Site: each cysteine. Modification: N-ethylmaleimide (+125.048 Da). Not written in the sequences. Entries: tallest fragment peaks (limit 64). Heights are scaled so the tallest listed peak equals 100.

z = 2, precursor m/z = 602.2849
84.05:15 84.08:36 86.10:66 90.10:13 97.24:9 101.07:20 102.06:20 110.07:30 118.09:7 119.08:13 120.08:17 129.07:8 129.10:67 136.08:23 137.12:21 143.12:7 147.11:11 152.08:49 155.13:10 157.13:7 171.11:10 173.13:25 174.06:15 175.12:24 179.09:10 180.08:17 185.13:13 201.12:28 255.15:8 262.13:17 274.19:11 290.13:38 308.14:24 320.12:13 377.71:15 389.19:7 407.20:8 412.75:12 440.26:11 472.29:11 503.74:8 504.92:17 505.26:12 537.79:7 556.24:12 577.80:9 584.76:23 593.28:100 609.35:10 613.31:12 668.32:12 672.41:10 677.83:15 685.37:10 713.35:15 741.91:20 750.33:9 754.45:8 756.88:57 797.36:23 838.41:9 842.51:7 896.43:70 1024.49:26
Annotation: immonium E-H2O (84.05), immonium Q (101.07), immonium E (102.06), immonium H (110.07), a1 (152.08), y1 (175.12), b1 (180.08), y2-NH3 (255.15), b2-H2O (290.13), b2 (308.14), b3-H2O (389.19), b3 (407.20), y4 (440.26), y8-H2O++ (503.74), prec-H2O++ (593.28), y5 (668.32), y6 (797.36), y7 (896.43), y8 (1024.49)
Best candidate: [+42.0106]-HQVECPAPR
Assignment confidence: 0.85
Calculated monoisotopic mass: 1202.5502 Da
Bond coverage: 6 of 8
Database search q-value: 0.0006
Precursor neutral mass: 1202.555 Da
Order not fixed by the main ion series: P6-P8

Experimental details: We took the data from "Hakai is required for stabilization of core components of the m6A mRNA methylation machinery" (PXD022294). The biological source of the sample is Drosophila melanogaster. Sample conditions: strain: S2R+; material: cells; silac mix: Hakai knockdown (heavy) vs lacZ control knockdown (light), forward. The protease here was trypsin. Spectra from Q Exactive Plus, fragmentation method HCD.